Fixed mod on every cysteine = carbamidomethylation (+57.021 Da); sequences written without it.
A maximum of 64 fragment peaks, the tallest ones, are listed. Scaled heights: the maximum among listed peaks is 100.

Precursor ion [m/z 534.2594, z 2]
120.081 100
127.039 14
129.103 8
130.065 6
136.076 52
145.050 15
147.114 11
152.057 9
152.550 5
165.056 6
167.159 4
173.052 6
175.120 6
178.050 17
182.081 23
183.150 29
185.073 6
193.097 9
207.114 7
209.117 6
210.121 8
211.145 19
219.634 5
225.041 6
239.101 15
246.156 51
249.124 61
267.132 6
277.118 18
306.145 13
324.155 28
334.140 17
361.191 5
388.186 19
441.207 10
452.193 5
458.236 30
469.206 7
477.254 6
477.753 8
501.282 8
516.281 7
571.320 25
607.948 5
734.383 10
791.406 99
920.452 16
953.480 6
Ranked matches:
  FEGYLPDAR	secure, 99%
Modified residues: none | Calculated mass: 1066.5084 Da | Matched intensity: 65% | Bond coverage: 7 of 8 | Taxon: Aspergillus oryzae
Matched peaks: 120.081: imm. F | 136.076: imm. Y | 175.120: y1 | 183.150: LP-CO internal | 211.145: LP internal | 246.156: y2 | 249.124: a2 | 277.118: b2 | 306.145: a3 | 334.140: b3 | 441.207: y4-NH3 | 458.236: y4 | 571.320: y5 | 734.383: y6 | 791.406: y7 | 920.452: y8

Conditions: Organisms in this study: Lathyrus oleraceus and Aspergillus oryzae RIB40. Sample details: material: aqueous extract of colonized pea; time: 7 days; medium: whole yellow pea (solid-state fermentation). Proteins were cut into peptides with trypsin. Analysis was carried out on Orbitrap Exploris 480.